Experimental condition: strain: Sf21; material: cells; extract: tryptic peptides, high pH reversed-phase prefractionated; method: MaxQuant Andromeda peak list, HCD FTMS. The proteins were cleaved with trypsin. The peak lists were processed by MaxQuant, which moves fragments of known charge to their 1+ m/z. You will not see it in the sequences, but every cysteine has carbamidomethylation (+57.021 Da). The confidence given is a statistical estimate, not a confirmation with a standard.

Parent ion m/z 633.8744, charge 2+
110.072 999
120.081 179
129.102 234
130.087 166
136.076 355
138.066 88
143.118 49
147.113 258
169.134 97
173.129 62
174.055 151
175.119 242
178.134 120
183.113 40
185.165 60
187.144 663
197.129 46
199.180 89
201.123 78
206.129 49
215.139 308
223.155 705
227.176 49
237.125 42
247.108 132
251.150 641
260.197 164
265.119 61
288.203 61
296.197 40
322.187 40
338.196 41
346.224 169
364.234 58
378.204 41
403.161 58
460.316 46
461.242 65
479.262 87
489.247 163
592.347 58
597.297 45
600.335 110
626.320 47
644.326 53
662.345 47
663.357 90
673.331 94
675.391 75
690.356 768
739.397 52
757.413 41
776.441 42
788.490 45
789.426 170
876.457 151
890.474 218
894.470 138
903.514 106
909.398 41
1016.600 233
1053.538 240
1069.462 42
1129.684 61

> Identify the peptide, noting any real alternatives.
HLIDLTNSLLK
Match confidence: secure, 99%
Not ruled out: nothing close

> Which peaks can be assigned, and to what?
110.072 (immonium H), 129.102 (y1-H2O), 130.087 (y1-NH3), 147.113 (y1), 173.129 (int. SL-CO), 183.113 (int. SL-H2O), 187.144 (int. LT-CO), 197.129 (int. LT-H2O), 199.180 (int. LI-CO), 201.123 (int. SL), 215.139 (int. LT), 223.155 (a2), 227.176 (int. LI), 251.150 (b2), 260.197 (y2), 338.196 (b6-H2O^2), 346.224 (b3-H2O), 364.234 (b3), 460.316 (y4), 479.262 (b4), 592.347 (b5), 788.490 (y7), 789.426 (b7-H2O), 876.457 (b8-H2O), 894.470 (b8), 903.514 (y8), 1016.600 (y9), 1129.684 (y10)

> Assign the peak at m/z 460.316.
At m/z 460.316 the ion is y4, which denotes the last 4 residues (SLLK), charge 1+.

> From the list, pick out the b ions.
b2, b3, b4, b5 and b8.